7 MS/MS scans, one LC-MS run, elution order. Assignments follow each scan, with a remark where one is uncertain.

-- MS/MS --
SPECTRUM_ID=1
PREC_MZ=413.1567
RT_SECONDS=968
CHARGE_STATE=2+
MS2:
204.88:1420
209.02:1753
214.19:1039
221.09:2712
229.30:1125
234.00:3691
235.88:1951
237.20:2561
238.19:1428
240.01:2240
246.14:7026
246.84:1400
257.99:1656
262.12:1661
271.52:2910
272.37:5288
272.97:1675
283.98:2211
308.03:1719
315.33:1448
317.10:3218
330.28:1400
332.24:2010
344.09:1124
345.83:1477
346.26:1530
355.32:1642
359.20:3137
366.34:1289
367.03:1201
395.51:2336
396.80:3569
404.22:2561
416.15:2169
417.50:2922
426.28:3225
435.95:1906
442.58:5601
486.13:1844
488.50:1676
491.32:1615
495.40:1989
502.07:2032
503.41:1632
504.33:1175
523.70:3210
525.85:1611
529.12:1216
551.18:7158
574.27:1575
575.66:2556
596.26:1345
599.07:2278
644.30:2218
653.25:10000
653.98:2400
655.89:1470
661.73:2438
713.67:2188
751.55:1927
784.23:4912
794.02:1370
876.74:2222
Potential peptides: no peptide assigned

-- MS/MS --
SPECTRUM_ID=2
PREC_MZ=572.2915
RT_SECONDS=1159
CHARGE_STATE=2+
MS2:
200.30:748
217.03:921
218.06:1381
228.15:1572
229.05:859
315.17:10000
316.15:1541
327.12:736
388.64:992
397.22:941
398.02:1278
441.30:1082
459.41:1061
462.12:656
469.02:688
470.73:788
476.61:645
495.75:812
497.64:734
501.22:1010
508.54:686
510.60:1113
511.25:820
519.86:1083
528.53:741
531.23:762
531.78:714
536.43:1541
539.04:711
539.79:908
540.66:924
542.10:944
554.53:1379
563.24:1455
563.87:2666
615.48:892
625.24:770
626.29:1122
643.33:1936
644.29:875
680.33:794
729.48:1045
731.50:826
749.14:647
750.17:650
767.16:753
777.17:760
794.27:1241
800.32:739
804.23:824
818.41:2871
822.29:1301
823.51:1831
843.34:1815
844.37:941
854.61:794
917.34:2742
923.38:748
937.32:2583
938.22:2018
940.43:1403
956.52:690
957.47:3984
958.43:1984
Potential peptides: unknown

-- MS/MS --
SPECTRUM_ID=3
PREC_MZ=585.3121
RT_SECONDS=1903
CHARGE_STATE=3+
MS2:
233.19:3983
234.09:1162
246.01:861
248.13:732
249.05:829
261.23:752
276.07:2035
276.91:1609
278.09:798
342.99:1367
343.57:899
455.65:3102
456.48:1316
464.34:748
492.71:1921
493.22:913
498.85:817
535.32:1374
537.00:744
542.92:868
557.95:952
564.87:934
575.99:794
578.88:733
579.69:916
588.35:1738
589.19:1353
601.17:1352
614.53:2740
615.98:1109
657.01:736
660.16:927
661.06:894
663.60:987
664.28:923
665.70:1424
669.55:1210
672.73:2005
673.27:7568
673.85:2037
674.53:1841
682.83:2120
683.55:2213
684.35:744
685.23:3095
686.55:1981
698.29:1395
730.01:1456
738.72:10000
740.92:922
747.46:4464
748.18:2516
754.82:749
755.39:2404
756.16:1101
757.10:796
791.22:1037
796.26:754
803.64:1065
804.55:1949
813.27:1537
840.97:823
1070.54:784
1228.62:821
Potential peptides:
1. FIEHGTPAQREELVK | fairly high, 95%
Interpreted peaks:
- a2+, 233.19
- y2+, 246.01
- b2+, 261.23
- y12+++, 455.65
- y13+++, 498.85
- y9++, 535.32
- p-H2O+++, 579.69
- y11++, 614.53
- y12++, 682.83
- b6+, 685.23
- b12++, 698.29
- y13++, 747.46
- b13++, 754.82

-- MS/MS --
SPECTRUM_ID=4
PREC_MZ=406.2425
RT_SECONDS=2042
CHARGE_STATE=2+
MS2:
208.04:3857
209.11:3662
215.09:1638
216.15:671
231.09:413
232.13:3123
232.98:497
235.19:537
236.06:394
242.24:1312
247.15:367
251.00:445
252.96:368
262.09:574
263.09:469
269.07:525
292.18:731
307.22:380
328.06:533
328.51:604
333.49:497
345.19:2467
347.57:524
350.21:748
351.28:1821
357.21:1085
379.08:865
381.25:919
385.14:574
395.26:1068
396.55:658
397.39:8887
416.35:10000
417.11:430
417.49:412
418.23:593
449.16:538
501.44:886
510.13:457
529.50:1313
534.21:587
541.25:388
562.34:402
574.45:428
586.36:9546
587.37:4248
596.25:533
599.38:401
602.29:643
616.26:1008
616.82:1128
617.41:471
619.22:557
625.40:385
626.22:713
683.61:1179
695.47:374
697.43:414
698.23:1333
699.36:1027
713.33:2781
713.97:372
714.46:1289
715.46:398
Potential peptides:
1. QPGIAIGR | fairly high, 95%
Interpreted peaks:
- b2-H2O+, 208.04
- y2-NH3+, 215.09
- y2+, 232.13
- y3+, 345.19
- b4-NH3+, 379.08
- p-H2O++, 397.39
- y4+, 416.35
- y5+, 529.50
- b6-H2O+, 562.34
- y6+, 586.36
- y6+ isotope, 587.37
- y7+, 683.61

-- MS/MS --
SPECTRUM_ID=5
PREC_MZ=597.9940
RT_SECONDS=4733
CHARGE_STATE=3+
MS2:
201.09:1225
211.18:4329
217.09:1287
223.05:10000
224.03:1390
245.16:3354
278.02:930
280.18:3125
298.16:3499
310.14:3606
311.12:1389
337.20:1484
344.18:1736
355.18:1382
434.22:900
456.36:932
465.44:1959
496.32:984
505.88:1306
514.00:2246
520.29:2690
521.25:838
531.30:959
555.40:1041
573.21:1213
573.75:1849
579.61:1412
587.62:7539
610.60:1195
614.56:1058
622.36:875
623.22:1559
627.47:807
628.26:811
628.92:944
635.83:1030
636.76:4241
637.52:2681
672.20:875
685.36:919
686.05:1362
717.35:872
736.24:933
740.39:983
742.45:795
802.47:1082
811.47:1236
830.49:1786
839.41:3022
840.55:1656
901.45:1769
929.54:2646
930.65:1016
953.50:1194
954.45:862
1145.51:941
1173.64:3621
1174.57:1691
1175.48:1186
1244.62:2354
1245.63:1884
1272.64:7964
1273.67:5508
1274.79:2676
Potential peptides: not identified

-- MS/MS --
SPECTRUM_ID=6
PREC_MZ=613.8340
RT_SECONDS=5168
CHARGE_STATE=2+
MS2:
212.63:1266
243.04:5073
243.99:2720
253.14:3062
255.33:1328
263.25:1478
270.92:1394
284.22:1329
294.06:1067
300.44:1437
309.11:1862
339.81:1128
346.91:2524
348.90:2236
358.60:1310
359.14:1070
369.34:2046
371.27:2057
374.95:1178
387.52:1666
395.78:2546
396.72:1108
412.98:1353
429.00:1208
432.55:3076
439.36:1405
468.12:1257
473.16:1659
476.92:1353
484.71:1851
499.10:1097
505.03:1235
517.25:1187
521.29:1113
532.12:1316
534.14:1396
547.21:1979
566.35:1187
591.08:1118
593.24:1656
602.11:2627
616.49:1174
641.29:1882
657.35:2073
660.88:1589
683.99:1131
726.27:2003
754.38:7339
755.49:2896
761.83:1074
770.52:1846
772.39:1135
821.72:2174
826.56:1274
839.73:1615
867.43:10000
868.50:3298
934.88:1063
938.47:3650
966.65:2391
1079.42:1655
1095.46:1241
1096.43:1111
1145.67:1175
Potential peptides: none found

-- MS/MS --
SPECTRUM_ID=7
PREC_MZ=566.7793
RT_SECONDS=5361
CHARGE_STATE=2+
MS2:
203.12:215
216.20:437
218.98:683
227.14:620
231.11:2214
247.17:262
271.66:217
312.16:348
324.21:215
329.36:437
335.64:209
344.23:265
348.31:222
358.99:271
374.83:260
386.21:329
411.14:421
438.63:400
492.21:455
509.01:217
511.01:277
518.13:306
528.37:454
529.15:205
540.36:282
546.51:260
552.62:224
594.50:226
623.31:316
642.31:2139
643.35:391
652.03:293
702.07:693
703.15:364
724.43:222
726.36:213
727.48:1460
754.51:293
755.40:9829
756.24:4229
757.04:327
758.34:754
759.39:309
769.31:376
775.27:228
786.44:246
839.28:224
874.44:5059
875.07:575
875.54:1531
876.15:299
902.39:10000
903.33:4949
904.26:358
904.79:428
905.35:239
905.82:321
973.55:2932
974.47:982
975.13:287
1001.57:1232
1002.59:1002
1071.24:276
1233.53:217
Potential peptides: no confident match

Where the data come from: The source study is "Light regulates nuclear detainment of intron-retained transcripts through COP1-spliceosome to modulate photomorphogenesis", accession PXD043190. Taxonomy: Arabidopsis thaliana. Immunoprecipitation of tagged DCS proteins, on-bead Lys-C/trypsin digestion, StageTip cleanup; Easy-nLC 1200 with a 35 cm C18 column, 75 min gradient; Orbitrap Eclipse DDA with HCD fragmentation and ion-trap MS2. Experimental condition: genotype: DCS5 overexpression (YFP tag); treatment: immunoprecipitation bait DCS5 (YFP tag). The protease used was trypsin. The experiment used HCD for fragmentation. Fragment tolerance: 0.5 m/z.